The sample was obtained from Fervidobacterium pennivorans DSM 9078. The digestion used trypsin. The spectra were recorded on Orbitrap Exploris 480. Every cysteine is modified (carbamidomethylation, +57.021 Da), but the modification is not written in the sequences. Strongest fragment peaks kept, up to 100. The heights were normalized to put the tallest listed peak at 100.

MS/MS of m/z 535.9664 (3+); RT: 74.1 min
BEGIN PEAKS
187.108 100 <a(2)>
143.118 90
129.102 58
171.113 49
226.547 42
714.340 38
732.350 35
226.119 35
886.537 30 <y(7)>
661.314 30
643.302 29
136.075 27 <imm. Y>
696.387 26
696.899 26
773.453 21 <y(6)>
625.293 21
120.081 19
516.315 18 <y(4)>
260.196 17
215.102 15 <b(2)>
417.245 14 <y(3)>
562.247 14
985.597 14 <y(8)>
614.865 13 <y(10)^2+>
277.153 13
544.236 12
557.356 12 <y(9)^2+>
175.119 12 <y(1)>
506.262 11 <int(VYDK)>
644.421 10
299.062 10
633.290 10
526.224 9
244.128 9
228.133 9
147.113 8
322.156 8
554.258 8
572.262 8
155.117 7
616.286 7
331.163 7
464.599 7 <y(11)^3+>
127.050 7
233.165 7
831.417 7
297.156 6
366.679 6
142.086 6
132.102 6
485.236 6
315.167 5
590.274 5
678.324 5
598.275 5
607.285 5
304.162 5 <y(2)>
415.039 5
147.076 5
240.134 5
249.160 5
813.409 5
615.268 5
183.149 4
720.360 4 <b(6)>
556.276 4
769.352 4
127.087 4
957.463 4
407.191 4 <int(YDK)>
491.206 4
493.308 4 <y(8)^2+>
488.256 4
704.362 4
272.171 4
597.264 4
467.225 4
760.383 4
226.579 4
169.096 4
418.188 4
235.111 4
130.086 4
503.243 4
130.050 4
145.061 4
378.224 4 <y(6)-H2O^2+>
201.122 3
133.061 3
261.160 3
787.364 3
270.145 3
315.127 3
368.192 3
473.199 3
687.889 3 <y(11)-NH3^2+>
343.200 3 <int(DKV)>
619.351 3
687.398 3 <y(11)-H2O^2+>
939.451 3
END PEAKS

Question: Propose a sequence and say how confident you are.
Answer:
1. DVYDKVIEKVLER, probability 99%